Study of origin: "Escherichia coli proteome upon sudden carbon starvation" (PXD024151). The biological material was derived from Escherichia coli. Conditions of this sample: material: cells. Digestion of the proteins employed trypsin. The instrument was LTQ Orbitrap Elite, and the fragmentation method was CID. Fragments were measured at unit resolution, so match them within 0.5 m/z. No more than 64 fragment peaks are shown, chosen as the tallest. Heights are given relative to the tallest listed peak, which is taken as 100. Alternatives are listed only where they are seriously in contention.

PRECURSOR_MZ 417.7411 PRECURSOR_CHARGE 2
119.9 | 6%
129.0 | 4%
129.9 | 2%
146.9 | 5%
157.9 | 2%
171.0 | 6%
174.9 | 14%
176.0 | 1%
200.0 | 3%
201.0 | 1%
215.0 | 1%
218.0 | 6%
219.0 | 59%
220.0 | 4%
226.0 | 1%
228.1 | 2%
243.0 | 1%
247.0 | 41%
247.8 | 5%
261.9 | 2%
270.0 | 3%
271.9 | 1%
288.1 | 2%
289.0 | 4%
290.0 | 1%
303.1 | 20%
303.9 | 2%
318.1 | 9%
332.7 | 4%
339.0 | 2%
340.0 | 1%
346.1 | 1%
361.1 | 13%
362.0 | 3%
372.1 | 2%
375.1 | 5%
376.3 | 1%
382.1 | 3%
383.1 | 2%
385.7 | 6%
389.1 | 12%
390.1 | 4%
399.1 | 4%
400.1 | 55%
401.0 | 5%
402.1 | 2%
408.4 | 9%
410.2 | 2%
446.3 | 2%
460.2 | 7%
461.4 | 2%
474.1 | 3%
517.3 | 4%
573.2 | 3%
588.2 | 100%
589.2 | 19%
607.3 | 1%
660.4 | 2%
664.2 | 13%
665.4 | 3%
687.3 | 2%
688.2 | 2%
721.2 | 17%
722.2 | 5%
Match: FVADALAK
Posterior probability: 0.98
Alternatives: nothing close
Calculated mass: 833.4647 Da
Matched intensity: 49%
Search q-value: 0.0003
Observed mass: 833.468 Da
Annotated peaks: 588.2 [y6]; 219.0 [a2]; 247.0 [b2]; 589.2 [y6 isotope]; 408.4 [prec-18^2]; 318.1 [b3]; 218.0 [y2]; 146.9 [y1]; 129.0 [y1-18]; 200.0 [y2-18]; 687.3 [y7]